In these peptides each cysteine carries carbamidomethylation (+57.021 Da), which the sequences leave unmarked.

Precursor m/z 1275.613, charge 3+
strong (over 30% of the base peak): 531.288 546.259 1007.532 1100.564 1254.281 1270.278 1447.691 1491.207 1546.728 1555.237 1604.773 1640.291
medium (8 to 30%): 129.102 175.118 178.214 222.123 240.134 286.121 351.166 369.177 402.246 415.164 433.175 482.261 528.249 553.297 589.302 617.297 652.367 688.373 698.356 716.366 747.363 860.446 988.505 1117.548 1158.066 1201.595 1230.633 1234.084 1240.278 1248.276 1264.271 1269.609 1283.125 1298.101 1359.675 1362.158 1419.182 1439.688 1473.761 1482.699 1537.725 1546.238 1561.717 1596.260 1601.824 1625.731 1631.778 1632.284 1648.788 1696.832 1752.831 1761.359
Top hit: none found

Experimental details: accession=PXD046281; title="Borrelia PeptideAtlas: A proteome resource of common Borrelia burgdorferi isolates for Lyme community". organism=Borreliella burgdorferi. Recorded for this sample: run type: fraction series; strain: B31-5A4; extract: total proteome, high pH reversed-phase fractionation; fraction: fraction 1.